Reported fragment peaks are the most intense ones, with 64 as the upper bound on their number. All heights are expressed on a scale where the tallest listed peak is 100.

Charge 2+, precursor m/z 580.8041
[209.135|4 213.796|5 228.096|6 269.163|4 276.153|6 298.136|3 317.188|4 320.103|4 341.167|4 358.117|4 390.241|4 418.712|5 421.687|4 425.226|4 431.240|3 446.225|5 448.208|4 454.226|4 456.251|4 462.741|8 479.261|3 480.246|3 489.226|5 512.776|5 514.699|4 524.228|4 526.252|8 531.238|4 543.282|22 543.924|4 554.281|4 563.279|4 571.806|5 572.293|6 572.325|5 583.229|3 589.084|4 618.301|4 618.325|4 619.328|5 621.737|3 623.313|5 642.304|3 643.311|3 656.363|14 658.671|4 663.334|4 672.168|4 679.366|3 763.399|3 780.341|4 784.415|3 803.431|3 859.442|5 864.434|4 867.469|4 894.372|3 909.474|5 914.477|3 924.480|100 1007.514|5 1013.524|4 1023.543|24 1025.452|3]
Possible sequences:
1) HVGT[-18.0106]QLPEAAR [90%]
Mods: dehydration on T4
Chemical formula: C50H81N17O15
Calculated monoisotopic mass: 1159.6098 Da
Matched intensity: 53%
Bond coverage: 8 of 10
Precursor neutral mass: 1159.594 Da
Peak identities:
924.480	y9
1023.543	y10
543.282	y5
656.363	y6
526.252	y5-NH3
462.741	y9^2+
572.293	p-NH3^2+
571.806	p-H2O^2+
446.225	y4
867.469	y8
209.135	a2
425.226	y8-H2O^2+
317.188	y3
618.325	b6
454.226	y9-NH3^2+
298.136	internal PEA
784.415	y7

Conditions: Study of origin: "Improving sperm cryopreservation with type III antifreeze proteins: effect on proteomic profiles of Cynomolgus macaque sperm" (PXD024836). Washed sperm were sonicated in lysis buffer, and protein was quantified by BCA and digested with trypsin. Peptides were separated on a 25 cm C18 column with a nanoElute UHPLC and analysed label-free on a timsTOF Pro in PASEF mode. Recorded for this sample: organism: Macaca fascicularis; material: sperm. The enzyme used for digestion was trypsin. MS used: timsTOF Pro.